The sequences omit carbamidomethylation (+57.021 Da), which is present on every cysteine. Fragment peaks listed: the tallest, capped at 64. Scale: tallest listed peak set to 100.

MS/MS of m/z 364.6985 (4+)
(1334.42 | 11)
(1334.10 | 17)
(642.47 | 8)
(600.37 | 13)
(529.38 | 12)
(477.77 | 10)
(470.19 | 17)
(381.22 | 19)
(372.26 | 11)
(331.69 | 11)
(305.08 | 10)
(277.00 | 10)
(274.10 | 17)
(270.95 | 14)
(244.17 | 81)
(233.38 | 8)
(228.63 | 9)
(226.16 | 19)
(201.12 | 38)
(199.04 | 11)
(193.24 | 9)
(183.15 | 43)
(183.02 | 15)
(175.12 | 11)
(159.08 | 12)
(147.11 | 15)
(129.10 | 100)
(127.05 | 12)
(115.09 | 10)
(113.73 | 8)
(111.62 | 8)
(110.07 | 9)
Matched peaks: y1-H2O (129.10), y1 (147.11), b2 (159.08), y2-H2O (226.16), y2 (244.17), b3 (274.10), y3 (372.26), y8-H2O 2+ (477.77), y5 (600.37)
Candidate: TGDPIEDKDIKPK
Reliability: near certain, 99%
Modifications: none
Monoisotopic mass: 1454.7617 Da
Error: +2.2 ppm
Bond coverage: 6 of 12
Observed mass: 1454.765 Da
Order not shown by the fragments: T1-G2, P4-K8, D9-I10

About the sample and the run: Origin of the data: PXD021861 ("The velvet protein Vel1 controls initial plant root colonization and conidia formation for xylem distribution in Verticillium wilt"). Sampled organism(s): Verticillium dahliae JR2. Recorded for this sample: strain: JR2; material: mycelium; medium: potato dextrose medium; time: 72 h growth; extract: GFP-Trap affinity pull-down. Proteolysis was carried out with trypsin. Tandem mass spectra were obtained on Q Exactive HF. Note that fragments of known charge are reported as if singly charged.